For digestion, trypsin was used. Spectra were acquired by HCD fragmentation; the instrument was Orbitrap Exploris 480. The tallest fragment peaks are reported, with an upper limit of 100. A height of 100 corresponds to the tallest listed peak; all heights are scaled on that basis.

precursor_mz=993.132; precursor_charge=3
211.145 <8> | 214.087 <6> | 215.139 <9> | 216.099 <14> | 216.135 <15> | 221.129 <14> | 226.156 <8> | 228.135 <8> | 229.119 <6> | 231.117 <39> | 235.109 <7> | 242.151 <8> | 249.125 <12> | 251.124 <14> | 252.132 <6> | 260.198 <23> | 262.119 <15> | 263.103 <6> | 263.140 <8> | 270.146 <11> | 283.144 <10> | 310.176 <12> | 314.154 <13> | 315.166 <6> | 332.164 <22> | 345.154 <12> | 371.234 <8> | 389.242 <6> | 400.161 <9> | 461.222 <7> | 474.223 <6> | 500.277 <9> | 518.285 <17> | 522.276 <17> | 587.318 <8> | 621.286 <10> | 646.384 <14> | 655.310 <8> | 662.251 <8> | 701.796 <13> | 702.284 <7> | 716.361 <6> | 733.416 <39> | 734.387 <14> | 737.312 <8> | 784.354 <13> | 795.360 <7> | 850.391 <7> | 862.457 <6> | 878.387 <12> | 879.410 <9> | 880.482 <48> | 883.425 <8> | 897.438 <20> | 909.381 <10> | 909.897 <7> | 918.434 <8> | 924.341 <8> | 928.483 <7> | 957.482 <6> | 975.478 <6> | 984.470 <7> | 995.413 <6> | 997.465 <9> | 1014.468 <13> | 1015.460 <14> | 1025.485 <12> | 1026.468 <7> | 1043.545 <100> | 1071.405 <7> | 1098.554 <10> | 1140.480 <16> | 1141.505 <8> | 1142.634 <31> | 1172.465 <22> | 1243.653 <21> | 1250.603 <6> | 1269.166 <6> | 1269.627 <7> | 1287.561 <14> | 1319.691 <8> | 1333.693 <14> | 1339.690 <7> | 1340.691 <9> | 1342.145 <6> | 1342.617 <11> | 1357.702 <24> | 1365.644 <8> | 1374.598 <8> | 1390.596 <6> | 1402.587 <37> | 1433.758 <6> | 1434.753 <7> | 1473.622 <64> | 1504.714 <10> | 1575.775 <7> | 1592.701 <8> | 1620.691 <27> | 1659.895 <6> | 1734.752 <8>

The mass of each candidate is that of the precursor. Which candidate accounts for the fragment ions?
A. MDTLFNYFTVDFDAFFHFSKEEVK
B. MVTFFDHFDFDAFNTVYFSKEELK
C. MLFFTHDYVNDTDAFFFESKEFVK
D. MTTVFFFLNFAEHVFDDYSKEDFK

Option B, MVTFFDHFDFDAFNTVYFSKEELK. Ion types: b and y; matched: 0 for A, 21 for B, 1 for C and 1 for D.

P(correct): 0.99
Annotated peaks: internal NT = 216.099 | internal SK = 216.135 | internal TF-CO = 221.129 | b2 = 231.117 | internal FS = 235.109 | internal TF = 249.125 | y2 = 260.198 | internal FN = 262.119 | internal FD = 263.103 | internal VY = 263.140 | b3-H2O = 314.154 | internal NTV = 315.166 | b3 = 332.164 | y3-H2O = 371.234 | y3 = 389.242 | internal FDH = 400.161 | b4-H2O = 461.222 | internal SKEE = 474.223 | y4-H2O = 500.277 | y4 = 518.285 | y8^2+ = 522.276 | y5 = 646.384 | b11^2+ = 701.796 | y6 = 733.416 | b12^2+ = 737.312 | a7 = 850.391 | y7-H2O = 862.457 | b7 = 878.387 | y7 = 880.482 | b15-H2O^2+ = 909.381 | y8 = 1043.545 | b9 = 1140.480 | y10 = 1243.653 | b10 = 1287.561 | y11-H2O = 1339.690 | y11-NH3 = 1340.691 | y11 = 1357.702 | y22-NH3^2+ = 1365.644 | b11 = 1402.587 | b12 = 1473.622 | a13 = 1592.701 | b13 = 1620.691 | b14 = 1734.752